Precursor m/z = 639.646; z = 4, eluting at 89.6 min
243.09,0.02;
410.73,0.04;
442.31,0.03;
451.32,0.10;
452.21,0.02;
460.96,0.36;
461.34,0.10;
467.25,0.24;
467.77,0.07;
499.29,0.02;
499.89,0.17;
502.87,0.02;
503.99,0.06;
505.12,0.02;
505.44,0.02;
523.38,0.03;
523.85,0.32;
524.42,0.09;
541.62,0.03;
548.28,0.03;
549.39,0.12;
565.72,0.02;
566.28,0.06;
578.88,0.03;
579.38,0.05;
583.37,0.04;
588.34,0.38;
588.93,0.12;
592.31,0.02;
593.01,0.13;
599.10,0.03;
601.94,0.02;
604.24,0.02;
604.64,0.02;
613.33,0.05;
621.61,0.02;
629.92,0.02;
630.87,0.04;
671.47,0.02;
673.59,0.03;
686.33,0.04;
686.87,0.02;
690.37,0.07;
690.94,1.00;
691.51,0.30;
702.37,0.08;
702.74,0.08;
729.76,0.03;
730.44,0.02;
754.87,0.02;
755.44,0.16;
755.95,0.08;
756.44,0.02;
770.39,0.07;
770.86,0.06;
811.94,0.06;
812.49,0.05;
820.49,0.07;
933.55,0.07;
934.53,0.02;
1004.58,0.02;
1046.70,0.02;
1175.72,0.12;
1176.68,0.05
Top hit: (tmtpro)-TVPAFLLEPVSVDK(tmtpro)K(tmtpro) (confidence 99%)
Modified residues: a TMTpro tag on the N-terminus, a TMTpro tag on K14 and a TMTpro tag on K15 | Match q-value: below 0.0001 | Protein's organism: Streptomyces formicae | Measured neutral mass: 2554.555 Da | Stretches of unproven order: T1-V2, P3-A4, P9-V10, D13-K14
Peak identities:
- y1, 451.32
- y1 M+1, 452.21
- y7 3+, 460.96
- b6 2+, 467.25
- y3 2+, 499.89
- b2, 505.44
- b7 2+, 523.85
- y4 2+, 549.39
- b8 2+, 588.34
- y5 2+, 593.01
- b4, 673.59
- y7 2+, 690.94
- y8 2+, 755.44
- y9 2+, 811.94
- b5, 820.49
- b6, 933.55
- b6 M+1, 934.53
- b7, 1046.70
- b8, 1175.72
- b8 M+1, 1176.68

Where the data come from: Sample organism: Streptomyces formicae. Recorded for this sample: material: whole-cell biomass; medium: SFM agar; time: 5 days growth. Cleavage enzyme: trypsin. Run on Orbitrap Eclipse, fragmented with CID. Expect fragment mass errors of up to 0.5 m/z.